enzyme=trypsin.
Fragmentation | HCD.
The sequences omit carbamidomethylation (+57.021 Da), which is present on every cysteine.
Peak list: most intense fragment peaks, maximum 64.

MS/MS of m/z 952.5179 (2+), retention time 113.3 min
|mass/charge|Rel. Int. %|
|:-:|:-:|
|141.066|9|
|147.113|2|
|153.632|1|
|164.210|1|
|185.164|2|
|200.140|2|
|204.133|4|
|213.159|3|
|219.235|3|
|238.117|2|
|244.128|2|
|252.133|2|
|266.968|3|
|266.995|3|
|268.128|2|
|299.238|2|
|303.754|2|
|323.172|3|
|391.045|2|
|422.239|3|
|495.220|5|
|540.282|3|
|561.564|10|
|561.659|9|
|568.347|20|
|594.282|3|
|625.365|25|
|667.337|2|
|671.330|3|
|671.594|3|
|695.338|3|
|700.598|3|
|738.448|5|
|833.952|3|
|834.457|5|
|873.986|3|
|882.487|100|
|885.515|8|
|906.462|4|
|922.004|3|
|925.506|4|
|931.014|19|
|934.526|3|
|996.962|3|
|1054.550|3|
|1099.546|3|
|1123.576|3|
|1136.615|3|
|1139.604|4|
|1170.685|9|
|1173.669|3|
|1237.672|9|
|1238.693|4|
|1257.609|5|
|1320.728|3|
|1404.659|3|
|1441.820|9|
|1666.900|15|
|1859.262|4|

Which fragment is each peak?
882.49 -> y_18^2; 625.37 -> y_7; 568.35 -> y_6; 1666.90 -> y_17; 141.07 -> b_1; 1441.82 -> y_15; 1170.69 -> y_12; 885.52 -> y_9; 495.22 -> int. PPQGD; 834.46 -> y_17^2 isotope; 738.45 -> y_8; 204.13 -> y_2; 323.17 -> int. PPQ; 833.95 -> y_17^2; 422.24 -> int. PPGLG; 252.13 -> int. GPP; 238.12 -> b_2; 147.11 -> y_1

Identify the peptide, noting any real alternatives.
(+43.01)-PPPQGDVTALFLGPPGLGK, probability 99%

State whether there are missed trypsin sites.
Zero missed sites.